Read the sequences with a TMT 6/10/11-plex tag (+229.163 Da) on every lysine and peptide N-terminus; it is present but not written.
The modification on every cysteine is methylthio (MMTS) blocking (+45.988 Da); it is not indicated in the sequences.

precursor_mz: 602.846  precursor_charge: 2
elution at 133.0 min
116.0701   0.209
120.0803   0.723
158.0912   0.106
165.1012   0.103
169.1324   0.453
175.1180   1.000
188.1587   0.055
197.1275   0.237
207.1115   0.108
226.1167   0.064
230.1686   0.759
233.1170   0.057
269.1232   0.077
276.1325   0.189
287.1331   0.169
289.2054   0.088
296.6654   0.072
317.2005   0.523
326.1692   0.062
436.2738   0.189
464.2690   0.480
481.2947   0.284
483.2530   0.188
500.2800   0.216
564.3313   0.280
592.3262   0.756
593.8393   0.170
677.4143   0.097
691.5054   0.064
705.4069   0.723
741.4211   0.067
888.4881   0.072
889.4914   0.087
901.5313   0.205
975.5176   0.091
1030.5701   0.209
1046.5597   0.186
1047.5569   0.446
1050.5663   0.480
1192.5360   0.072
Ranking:
- SFQLPVER (confidence 99%)
Mods: only the fixed ones; Bonds covered: 6 of 7; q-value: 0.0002; Residues whose order the peaks leave open: P5-V6
Matched peaks:
ion	m/z
imm(F)	120.0803
y1-NH3	158.0912
internal-PV-CO	169.1324
y1	175.1180
internal-PV	197.1275
cleaved tag	230.1686
internal-FQ	276.1325
y2-NH3	287.1331
a1	289.2054
b1	317.2005
internal-PVE	326.1692
a2	436.2738
b2	464.2690
y4-NH3	483.2530
y4	500.2800
a3	564.3313
b3	592.3262
parent-H2O++	593.8393
a4	677.4143
b4	705.4069
y6	741.4211
y7	888.4881
b6	901.5313
b7	1030.5701

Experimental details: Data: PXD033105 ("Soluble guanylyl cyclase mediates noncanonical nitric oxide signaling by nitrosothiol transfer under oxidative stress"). Species in the dataset: Mus musculus and Rattus norvegicus. The study asks how soluble guanylyl cyclase (GC1) alpha subunit transfers nitrosothiols to other proteins (transnitrosation) under oxidative stress, including to oxidized thioredoxin 1 and RhoA. Cysteine S-nitrosation targets were identified by TMT-labelled quantitative proteomics with biotin-switch enrichment of modified peptides. The enzyme used for digestion was trypsin. Analysis was carried out on Q Exactive HF.